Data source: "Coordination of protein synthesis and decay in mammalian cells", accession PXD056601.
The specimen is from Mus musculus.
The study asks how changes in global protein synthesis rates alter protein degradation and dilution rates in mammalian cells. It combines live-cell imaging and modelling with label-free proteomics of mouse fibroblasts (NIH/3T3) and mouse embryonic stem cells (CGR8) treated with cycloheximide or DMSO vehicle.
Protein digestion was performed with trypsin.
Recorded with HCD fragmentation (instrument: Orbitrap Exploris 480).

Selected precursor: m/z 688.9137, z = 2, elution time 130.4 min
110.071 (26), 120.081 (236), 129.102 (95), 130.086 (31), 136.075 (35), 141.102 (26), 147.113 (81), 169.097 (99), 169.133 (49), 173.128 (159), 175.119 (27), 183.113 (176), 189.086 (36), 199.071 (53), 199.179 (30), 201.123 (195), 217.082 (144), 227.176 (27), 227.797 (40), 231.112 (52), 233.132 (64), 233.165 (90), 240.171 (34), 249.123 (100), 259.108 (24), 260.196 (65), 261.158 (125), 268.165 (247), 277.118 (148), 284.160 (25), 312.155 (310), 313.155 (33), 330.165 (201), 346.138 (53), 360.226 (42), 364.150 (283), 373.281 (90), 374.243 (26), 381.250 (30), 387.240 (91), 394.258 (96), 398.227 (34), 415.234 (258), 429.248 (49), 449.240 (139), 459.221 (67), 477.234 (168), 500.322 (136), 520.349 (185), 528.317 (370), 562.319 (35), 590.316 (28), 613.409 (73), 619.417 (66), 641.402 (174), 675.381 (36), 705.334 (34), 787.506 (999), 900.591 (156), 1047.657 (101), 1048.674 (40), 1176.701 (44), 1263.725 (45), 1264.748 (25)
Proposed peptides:
  LSEFIPAVFLLK (confidence 0.99)
Modified residues: none; Theoretical neutral mass: 1375.8115 Da; Backbone bonds with an ion: 10 of 11; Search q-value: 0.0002; Taxon: Mus musculus; Neutral mass: 1375.813 Da; Order not fixed by the main ion series: P6-A7
What each peak is: 120.081 = F immonium; 129.102 = y(1)-H2O; 130.086 = y(1)-NH3; 141.102 = int PA-CO; 147.113 = y(1); 169.097 = int PA; 173.128 = a(2); 183.113 = b(2)-H2O; 189.086 = int SE-CO; 199.071 = int SE-H2O; 199.179 = int LL-CO; 201.123 = b(2); 217.082 = int SE; 227.176 = int LL; 233.165 = int FI-CO; 249.123 = int EF-CO; 259.108 = int EF-H2O; 260.196 = y(2); 261.158 = int FI; 268.165 = int PAV; 277.118 = int EF; 312.155 = b(3)-H2O; 330.165 = b(3); 346.138 = int SEF-H2O; 360.226 = int VFL; 364.150 = int SEF; 373.281 = y(3); 374.243 = int FLL; 381.250 = int IPAV; 394.258 = y(7)++; 415.234 = int PAVF; 429.248 = int FIPA; 449.240 = a(4); 459.221 = b(4)-H2O; 477.234 = b(4); 520.349 = y(4); 528.317 = int PAVFL; 562.319 = a(5); 590.316 = b(5); 619.417 = y(5); 641.402 = int PAVFLL; 787.506 = y(7); 900.591 = y(8); 1047.657 = y(9); 1176.701 = y(10); 1263.725 = y(11)